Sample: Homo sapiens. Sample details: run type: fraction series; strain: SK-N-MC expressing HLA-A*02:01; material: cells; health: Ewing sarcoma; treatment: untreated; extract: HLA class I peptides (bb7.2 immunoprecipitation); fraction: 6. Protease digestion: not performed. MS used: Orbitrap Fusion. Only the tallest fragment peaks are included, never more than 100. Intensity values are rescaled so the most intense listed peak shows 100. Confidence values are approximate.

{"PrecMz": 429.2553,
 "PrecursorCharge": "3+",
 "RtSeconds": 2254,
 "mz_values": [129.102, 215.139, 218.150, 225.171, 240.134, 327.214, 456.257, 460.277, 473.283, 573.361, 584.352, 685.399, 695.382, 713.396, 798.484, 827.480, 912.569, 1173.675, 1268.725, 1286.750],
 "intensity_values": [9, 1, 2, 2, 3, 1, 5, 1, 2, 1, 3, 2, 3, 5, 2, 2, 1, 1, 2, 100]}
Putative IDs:
1) RLGEKEILEKA [90%]
Mods: none | Molecular formula: C56H100N16O18 | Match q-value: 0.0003 | Protein: Actin-histidine N-methyltransferase (SETD3, Q86TU7) | Position in protein: 468-478 | Taxon: Homo sapiens | Neutral mass: 1284.744 Da | Residues the ladder does not order: R1-G3, L8-E9, K10-A11
Annotation: y2 (218.150); y4 (460.277); y5 (573.361); b3 (327.214); b4 (456.257); b5 (584.352); b6 (713.396); b6-H2O (695.382); a6 (685.399)